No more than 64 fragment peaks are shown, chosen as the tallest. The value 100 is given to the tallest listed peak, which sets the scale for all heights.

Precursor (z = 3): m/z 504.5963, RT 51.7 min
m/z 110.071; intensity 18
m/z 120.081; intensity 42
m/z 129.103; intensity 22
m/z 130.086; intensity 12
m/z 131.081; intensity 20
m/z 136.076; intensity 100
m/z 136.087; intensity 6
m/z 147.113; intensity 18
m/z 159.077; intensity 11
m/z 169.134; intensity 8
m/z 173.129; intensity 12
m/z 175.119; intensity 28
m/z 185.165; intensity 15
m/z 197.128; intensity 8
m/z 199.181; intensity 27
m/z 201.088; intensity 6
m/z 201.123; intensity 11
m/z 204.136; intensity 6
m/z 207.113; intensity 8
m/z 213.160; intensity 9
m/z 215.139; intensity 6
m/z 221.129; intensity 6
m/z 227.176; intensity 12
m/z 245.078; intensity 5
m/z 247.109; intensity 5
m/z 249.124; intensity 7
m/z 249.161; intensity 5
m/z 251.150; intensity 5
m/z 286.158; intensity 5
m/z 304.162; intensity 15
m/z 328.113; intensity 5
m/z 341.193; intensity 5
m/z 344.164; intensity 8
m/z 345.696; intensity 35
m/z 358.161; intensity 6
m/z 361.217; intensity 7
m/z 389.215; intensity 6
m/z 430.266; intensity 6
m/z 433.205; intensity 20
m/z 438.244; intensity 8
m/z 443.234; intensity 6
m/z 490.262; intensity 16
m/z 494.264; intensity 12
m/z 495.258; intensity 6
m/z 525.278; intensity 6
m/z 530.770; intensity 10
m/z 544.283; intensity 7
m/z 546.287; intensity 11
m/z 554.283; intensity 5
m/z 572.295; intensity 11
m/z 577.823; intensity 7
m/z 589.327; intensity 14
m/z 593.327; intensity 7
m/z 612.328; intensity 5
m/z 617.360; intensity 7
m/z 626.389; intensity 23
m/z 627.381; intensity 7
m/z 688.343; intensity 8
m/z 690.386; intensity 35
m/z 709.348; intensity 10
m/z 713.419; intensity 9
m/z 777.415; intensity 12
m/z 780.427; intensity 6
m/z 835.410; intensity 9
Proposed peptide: LLEDTYSPVM[+15.9949]VTK [90%]
PTMs: oxidation on M10
Monoisotopic mass: 1510.7589 Da
Precursor error: +5.4 ppm
Intensity explained: 47%
Bond coverage: 7 of 12
From protein: Xaa-Pro aminopeptidase 2 (XPNPEP2, E1B735)
Location: 341-353
Residues whose order the peaks leave open: E3-T5, M10-T12
Annotated peaks: 147.113 is y1+, 494.264 is y4+, 593.327 is y5+, 690.386 is y6+, 345.696 is y6++, 777.415 is y7+, 389.215 is y7++, 227.176 is b2+, 572.295 is b5+, 129.103 is y1-H2O+, 130.086 is y1-NH3+, 430.266 is y4-CH4SO+, 626.389 is y6-CH4SO+, 713.419 is y7-CH4SO+, 554.283 is b5-H2O+, 199.181 is a2+, 344.164 is internal PVM[+15.9949], 358.161 is internal LED, 443.234 is internal PVM[+15.9949]V, 544.283 is internal PVM[+15.9949]VT, 136.076 is Y immonium

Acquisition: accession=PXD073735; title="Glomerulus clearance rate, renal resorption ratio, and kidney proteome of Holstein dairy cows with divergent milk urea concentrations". The sample derives from Bos taurus. Recorded for this sample: strain: German Holstein; material: kidney cortex and medulla; medium: total mixed ration, 15% crude protein. The proteins had been digested by trypsin. Measurements were performed with Q Exactive HF as the instrument.